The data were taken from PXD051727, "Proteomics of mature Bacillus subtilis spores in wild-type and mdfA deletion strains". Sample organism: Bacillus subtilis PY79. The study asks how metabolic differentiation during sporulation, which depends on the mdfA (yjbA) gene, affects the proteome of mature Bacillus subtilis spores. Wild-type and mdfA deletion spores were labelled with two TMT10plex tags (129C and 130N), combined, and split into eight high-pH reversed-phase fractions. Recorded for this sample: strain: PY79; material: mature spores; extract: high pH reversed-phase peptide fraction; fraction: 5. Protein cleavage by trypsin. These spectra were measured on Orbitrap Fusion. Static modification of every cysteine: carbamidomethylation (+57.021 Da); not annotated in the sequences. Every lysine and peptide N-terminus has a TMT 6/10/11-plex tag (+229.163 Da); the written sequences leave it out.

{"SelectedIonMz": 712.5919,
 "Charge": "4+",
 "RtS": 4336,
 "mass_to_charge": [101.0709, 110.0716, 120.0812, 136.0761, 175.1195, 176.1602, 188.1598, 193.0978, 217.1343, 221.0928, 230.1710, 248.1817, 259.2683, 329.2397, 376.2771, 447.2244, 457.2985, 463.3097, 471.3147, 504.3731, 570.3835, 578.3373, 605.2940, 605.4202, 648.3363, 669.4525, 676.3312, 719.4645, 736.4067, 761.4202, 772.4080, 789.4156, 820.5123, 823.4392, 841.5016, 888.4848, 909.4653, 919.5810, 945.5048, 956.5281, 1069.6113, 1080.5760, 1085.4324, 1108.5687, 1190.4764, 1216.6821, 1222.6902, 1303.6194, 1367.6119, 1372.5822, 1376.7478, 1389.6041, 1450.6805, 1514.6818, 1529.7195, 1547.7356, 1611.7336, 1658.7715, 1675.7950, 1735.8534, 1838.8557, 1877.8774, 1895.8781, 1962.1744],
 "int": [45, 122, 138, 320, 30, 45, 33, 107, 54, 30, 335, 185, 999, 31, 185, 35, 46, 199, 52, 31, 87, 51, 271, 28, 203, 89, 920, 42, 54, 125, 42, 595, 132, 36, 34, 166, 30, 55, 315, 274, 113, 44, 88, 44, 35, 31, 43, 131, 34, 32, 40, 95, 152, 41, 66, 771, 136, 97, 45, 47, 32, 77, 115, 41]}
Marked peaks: none made
Suggested sequence: unassigned
Measured neutral mass: 2846.338 Da